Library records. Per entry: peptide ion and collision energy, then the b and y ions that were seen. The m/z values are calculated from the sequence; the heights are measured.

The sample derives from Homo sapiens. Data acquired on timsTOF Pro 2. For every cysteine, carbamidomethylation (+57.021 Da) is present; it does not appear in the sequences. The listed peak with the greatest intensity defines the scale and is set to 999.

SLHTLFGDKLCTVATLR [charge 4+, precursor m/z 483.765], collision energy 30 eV
338.18 508 <b3> | 389.25 487 <y3> | 439.23 332 <b4> | 460.29 999 <y4> | 552.31 369 <b5> | 559.36 360 <y5> | 617.33 385 <y11++> | 660.40 405 <y6>
699.38 369 <b6> | 747.41 373 <y13++> | 756.40 250 <b7> | 820.43 459 <y7> | 871.43 279 <b8> | 933.52 246 <y8> | 999.53 500 <b9> | 1112.61 164 <b10>

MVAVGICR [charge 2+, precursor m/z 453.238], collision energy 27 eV
231.12 381 <b2> | 505.26 999 <y4> | 604.32 526 <y5> | 675.36 888 <y6> | 774.43 164 <y7>

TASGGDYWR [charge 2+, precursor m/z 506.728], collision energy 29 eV
361.20 551 <y2> | 524.26 571 <y3> | 639.29 679 <y4> | 696.31 261 <y5> | 753.33 561 <y6> | 840.36 999 <y7> | 911.40 325 <y8>

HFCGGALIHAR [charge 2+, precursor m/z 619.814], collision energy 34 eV
285.13 593 <b2> | 383.21 999 <y3> | 445.17 297 <b3> | 496.30 632 <y4> | 609.38 500 <y5> | 680.42 453 <y6> | 737.44 570 <y7> | 743.33 304 <b7>
794.46 570 <y8> | 856.41 656 <b8> | 954.49 796 <y9> | 993.47 492 <b9> | 1064.51 156 <b10> | 1101.56 562 <y10>

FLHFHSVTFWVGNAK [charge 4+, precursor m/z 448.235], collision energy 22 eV
385.19 740 <b6++> | 389.21 547 <y4> | 398.22 512 <b3> | 485.25 720 <b8++> | 488.28 999 <y5> | 545.29 939 <b4> | 651.82 651 <b10++> | 868.45 373 <b7>
1116.56 621 <b9>

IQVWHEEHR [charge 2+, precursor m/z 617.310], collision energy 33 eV
242.15 720 <b2> | 312.18 783 <y2> | 441.22 747 <y3> | 570.26 783 <y4> | 664.36 576 <b5> | 707.32 729 <y5> | 893.40 675 <y6> | 922.44 333 <b7>
992.47 999 <y7>

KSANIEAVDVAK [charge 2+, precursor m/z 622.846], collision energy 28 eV
514.30 872 <b5> | 531.31 999 <y5> | 602.35 373 <y6> | 643.34 654 <b6> | 731.39 879 <y7> | 928.47 345 <b9> | 958.52 429 <y9> | 1027.54 936 <b10>
1029.56 626 <y10> | 1098.58 324 <b11> | 1116.59 760 <y11>

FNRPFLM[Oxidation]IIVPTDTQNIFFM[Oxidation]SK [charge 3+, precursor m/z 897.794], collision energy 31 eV
518.28 399 <b8++> | 574.82 999 <b9++> | 624.35 524 <b10++> | 675.32 216 <y5> | 722.84 798 <y12++> | 772.38 363 <y13++> | 775.42 285 <b6> | 780.92 305 <b13++>
788.40 290 <y6> | 902.44 208 <y7> | 922.46 285 <b7> | 1030.50 168 <y8> | 1035.54 191 <b8> | 1131.55 226 <y9> | 1137.58 259 <y19++> | 1148.63 160 <b9>
1246.58 64 <y10> | 1247.70 280 <b10> | 1444.68 183 <y12>

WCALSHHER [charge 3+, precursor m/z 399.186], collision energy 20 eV
221.11 279 <y3++> | 289.64 223 <y4++> | 304.16 89 <y2> | 333.16 200 <y5++> | 347.12 138 <b2> | 389.70 239 <y6++> | 425.22 212 <y7++> | 441.22 239 <y3>
505.24 999 <y8++> | 531.24 220 <b4> | 578.28 104 <y4> | 665.31 210 <y5> | 778.40 189 <y6> | 849.43 125 <y7> | 892.39 118 <b7>